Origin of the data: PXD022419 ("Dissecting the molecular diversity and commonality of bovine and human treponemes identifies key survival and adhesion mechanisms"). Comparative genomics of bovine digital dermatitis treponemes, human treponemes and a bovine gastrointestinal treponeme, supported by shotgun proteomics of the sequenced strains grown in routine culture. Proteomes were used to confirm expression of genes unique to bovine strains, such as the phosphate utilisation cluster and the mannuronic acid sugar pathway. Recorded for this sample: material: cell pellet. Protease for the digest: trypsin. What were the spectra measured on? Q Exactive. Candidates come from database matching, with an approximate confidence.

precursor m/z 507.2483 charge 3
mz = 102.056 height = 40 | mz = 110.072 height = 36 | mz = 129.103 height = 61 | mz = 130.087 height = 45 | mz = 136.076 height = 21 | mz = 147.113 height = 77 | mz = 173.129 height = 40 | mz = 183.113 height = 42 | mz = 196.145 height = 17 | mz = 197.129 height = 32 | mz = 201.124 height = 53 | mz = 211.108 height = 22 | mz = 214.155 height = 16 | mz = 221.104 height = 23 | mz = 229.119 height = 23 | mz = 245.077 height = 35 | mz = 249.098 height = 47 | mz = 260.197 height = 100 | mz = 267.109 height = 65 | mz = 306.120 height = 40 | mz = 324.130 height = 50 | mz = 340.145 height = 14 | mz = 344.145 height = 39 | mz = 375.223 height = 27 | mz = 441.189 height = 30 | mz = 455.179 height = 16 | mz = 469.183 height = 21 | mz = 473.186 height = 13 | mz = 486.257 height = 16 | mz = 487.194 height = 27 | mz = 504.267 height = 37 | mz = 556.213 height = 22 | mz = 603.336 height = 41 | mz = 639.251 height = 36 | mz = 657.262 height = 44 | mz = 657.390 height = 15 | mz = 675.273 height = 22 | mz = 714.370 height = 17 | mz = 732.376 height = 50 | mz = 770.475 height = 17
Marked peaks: a1 = 102.06, imm(H) = 110.07, y1-H2O = 129.10, y1-NH3 = 130.09, imm(Y) = 136.08, y1 = 147.11, internal EV-CO = 201.12, internal EV-H2O = 211.11, internal EV = 229.12, internal ED = 245.08, b2-H2O = 249.10, y2 = 260.20, b2 = 267.11, b3-H2O = 306.12, b3 = 324.13, internal VED = 344.15, y3 = 375.22, b4-H2O = 469.18, internal EVED = 473.19, y4-H2O = 486.26, b4 = 487.19, y4 = 504.27, b5-H2O = 556.21, y5 = 603.34, b6-H2O = 657.26, b6 = 675.27, y6-H2O = 714.37, y6 = 732.38
Proposed sequence: EHGYSTIEVEDLK
Confidence: near certain, 99%
Calculated monoisotopic mass: 1518.7202 Da
Matched intensity: 78%
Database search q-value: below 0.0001
Observed mass: 1518.723 Da
Order not fixed by the main ion series: E1-H2, S5-T6